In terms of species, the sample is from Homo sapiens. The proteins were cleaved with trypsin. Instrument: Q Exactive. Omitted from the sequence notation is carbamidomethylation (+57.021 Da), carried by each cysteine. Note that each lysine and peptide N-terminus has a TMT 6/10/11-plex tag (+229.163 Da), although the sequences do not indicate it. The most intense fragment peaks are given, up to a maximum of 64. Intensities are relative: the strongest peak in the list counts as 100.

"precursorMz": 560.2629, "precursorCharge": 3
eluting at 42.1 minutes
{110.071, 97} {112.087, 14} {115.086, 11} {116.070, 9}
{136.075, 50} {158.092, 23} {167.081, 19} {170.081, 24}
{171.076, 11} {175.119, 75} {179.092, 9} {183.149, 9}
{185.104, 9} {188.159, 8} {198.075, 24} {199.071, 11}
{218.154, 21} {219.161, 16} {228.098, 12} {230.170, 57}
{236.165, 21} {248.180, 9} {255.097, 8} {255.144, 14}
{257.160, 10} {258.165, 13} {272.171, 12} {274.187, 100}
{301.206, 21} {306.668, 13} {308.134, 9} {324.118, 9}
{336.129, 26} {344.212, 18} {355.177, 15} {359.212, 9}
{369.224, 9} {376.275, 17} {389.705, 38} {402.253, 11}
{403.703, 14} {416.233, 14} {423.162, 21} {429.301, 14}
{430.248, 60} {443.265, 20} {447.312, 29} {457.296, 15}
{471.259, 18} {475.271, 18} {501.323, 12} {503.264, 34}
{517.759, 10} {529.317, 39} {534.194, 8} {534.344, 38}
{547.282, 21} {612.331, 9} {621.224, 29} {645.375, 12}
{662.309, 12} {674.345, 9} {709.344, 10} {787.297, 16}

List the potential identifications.
EGSHS[+79.9663]PLDSADVR (90%)

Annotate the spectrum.
110.071 imm(H), 112.087 imm(R-NH3), 158.092 y1-NH3, 175.119 y1, 230.170 tag ion, 257.160 y2-NH3, 274.187 y2, 355.177 b5-H3PO4++, 359.212 b1, 403.703 b6-H3PO4++, 416.233 b2, 475.271 a3, 503.264 b3, 517.759 b8-H3PO4++, 547.282 y5, 662.309 y6, 709.344 b5-H3PO4

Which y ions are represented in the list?
y1, y2, y5 and y6.

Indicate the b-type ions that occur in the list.
b1, b2 and b3.